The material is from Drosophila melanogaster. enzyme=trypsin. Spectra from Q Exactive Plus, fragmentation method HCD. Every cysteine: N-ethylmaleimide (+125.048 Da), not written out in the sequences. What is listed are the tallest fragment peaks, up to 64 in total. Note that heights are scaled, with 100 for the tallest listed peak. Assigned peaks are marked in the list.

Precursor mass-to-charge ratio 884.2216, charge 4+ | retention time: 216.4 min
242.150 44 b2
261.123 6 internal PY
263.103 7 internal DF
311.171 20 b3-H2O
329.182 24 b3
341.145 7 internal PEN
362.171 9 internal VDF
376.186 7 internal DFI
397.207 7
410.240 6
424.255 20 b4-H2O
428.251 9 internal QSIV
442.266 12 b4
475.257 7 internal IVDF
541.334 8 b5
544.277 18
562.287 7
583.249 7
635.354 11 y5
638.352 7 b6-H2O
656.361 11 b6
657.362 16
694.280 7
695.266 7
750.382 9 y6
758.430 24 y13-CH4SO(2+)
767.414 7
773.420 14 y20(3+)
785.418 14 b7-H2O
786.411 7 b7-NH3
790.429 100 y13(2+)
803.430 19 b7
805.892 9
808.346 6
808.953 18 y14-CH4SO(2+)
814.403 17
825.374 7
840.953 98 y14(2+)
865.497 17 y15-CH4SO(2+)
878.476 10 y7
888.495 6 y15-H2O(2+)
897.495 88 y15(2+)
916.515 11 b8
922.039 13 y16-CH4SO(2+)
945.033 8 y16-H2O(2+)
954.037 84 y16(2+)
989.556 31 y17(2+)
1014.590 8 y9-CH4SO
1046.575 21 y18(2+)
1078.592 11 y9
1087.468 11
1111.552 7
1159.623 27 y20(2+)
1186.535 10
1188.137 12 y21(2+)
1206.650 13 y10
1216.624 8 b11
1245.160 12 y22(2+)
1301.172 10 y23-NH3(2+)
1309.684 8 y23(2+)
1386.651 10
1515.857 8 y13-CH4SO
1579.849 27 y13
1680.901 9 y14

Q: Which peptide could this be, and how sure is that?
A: IQSIVDFIENGPENALLTPYIQSLKDVTIM[+15.9949]R (0.99)

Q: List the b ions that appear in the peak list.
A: b2, b3, b4, b5, b6, b7, b8 and b11.

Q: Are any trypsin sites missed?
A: 1 found, after K25.

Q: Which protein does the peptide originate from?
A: Eukaryotic translation initiation factor 3 subunit A (eIF3a, Q9VN25), residues 411 to 441.

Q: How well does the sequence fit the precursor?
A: The m/z should be 884.2195 in theory, so the error is +2.4 ppm.